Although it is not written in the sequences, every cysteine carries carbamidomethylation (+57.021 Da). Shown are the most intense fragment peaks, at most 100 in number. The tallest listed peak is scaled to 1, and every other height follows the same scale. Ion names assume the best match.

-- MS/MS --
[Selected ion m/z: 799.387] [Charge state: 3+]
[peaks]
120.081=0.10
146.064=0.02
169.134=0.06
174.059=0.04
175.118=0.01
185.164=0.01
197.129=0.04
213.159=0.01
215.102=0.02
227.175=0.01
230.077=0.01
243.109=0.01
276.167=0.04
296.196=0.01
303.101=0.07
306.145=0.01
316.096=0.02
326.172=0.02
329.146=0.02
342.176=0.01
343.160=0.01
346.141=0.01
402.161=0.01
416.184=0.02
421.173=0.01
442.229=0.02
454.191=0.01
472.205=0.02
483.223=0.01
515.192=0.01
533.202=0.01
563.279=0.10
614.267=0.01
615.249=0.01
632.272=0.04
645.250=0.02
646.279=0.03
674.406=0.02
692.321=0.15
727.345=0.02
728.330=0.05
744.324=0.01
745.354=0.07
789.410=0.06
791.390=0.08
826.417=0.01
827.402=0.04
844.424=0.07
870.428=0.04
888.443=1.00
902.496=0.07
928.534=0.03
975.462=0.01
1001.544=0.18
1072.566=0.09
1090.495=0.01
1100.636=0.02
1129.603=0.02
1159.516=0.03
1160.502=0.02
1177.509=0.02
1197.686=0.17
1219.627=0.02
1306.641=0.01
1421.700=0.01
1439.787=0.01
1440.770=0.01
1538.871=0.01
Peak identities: 120.081 Imm-F, 169.134 int(PV-CO), 175.118 y1, 185.164 int(IV-CO), 197.129 int(PV), 213.159 int(IV), 215.102 b2, 276.167 y2, 306.145 int(SFA), 326.172 int(PVE), 346.141 int(VMD), 402.161 int(DANT), 421.173 int(DSFA), 483.223 b5-H2O, 563.279 y5, 614.267 b6-H2O, 615.249 b6-NH3, 632.272 b6, 692.321 y6, 727.345 b7-H2O, 728.330 b7-NH3, 745.354 b7, 791.390 y7, 826.417 y15^2, 827.402 b8-NH3, 844.424 b8, 870.428 y8-H2O, 888.443 y8, 975.462 b9, 1072.566 y10, 1090.495 b10, 1159.516 b11-H2O, 1160.502 b11-NH3, 1177.509 b11, 1219.627 y11, 1421.700 y13
Top hit: VDANTMIVMDSFALPVEGTETR
Conf.: secure, 99%
Elemental formula: C102H166N26O36S2
Bonds covered: 14 of 21
Neutral mass: 2395.139 Da
Stretches of unproven order: V1-D2, A3-M6, A13-L14, G18-E20

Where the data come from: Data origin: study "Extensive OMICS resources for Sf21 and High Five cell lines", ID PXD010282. Organisms in this study: Spodoptera frugiperda and Trichoplusia ni. Experimental condition: strain: High Five; material: cells; extract: tryptic peptides, high pH reversed-phase prefractionated; method: MaxQuant Andromeda peak list, HCD FTMS. The protease used was trypsin. These are deconvoluted peaks, so an ion of higher charge, the precursor included, can appear at its 1+ m/z.